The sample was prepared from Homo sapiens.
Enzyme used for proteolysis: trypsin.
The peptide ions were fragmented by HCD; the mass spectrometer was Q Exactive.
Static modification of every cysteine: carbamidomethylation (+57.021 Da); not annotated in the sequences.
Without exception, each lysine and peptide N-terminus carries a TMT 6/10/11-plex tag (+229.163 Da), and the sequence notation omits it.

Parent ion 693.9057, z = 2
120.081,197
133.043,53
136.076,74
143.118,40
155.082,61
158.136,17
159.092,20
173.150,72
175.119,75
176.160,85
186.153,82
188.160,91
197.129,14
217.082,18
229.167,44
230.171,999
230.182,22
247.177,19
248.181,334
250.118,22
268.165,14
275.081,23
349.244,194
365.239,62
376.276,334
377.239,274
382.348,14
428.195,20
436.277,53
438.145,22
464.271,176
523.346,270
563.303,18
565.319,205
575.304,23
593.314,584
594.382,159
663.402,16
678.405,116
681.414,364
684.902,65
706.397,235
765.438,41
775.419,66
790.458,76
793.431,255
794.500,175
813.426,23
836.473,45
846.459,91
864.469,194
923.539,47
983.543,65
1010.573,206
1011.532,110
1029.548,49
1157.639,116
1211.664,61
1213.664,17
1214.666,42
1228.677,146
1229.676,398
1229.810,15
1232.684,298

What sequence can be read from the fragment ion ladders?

Charge 2+ and m/z 693.9057 put the neutral mass of the precursor at 1385.797 Da.

y series, C-terminal residue first, counted from water plus a proton (19.018):
y1 376.276: +357.258 = K(+229.16)
y2 523.346: +147.070 = F
y3 594.382: +71.036 = A
y4 681.414: +87.032 = S
y5 794.500: +113.086 = L/I
y6 923.539: +129.039 = E
y7 1010.573: +87.034 = S
Whole peptide (MH+) minus the last y ion: 376.23 = F with the terminal +229.16

b series, reading in from the N-terminus, initial value a proton (1.007):
b1 377.239: +376.232 = F with the terminal +229.16
b2 464.271: +87.032 = S
b3 593.314: +129.043 = E
b4 706.397: +113.083 = L/I
b5 793.431: +87.034 = S
b6 864.469: +71.038 = A
b7 1011.532: +147.063 = F
Taking water and the last b ion from MH+ leaves 357.26 = K(+229.16)

The spectrum is assigned to FSEISAFK, calculated mass 1385.796 Da. The steps do not tell L from I, so the letters chosen there are not shown by the ladders.

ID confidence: very strong, 99%
Assigned peaks: 376.276 y1 | 523.346 y2 | 594.382 y3 | 681.414 y4 | 794.500 y5 | 923.539 y6 | 1010.573 y7 | 377.239 b1 | 464.271 b2 | 593.314 b3 | 706.397 b4 | 793.431 b5 | 864.469 b6 | 1011.532 b7 | 663.402 y4-H2O | 575.304 b3-H2O | 775.419 b5-H2O | 846.459 b6-H2O | 349.244 a1 | 436.277 a2 | 565.319 a3 | 678.405 a4 | 765.438 a5 | 836.473 a6 | 983.543 a7 | 684.902 p-H2O²⁺ | 217.082 internal SE | 120.081 imm F | 230.171 whole tag